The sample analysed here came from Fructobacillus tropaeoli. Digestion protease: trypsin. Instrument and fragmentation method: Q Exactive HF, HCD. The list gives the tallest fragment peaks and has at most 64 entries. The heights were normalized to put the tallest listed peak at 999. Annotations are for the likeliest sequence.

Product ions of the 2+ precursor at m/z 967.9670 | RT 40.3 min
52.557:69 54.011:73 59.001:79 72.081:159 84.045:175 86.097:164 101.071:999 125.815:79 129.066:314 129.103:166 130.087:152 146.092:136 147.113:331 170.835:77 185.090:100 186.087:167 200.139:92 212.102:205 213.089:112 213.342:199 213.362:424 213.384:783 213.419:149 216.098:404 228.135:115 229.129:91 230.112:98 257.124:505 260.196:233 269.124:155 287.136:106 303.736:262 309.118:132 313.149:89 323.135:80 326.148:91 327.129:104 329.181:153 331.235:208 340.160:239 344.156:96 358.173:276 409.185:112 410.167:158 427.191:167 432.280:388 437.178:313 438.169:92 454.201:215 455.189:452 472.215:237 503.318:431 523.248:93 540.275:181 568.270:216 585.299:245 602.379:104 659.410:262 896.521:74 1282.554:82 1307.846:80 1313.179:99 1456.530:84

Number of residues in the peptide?
The peptide has 20 residues.

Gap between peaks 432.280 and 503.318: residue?
Observed 71.038, residue mass 71.037, matched to alanine (A).

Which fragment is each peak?
| m/z | ion |
|---|---|
| 147.113 | y1 +K |
| 260.196 | y2 +L |
| 331.235 | y3 +A |
| 432.280 | y4 +T |
| 503.318 | y5 +A |
| 602.379 | y6 +V |
| 659.410 | y7 +G |
| 129.066 | b2 +AG |
| 257.124 | b3 +Q |
| 358.173 | b4 +T |
| 472.215 | b5 +N |
| 585.299 | b6 +I |
| 129.103 | y1-H2O |
| 130.087 | y1-NH3 |
| 340.160 | b4-H2O |
| 454.201 | b5-H2O |
| 455.189 | b5-NH3 |
| 568.270 | b6-NH3 |
| 101.071 | a2 |
| 229.129 | a3 |
| 186.087 | internal GQ |
| 200.139 | internal NI-CO |
| 212.102 | internal QT-H2O |
| 216.098 | internal TN |
| 228.135 | internal NI |
| 230.112 | internal QT |
| 269.124 | internal GQT-H2O |
| 287.136 | internal GQT |
| 326.148 | internal QTN-H2O |
| 329.181 | internal TNI |
| 344.156 | internal QTN |
| 72.081 | imm. V |
| 84.045 | imm. Q-NH3 |
| 86.097 | imm. L/I |

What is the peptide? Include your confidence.
1. AGQTNIDSATDSDGVATALK (prob. 0.99)

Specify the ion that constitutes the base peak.
The peak at m/z 101.071 belongs to a2, i.e. the first 2 residues (AG), charge 1+, minus CO.

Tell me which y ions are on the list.
y1, y2, y3, y4, y5, y6 and y7.

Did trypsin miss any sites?
Missed cleavages: none.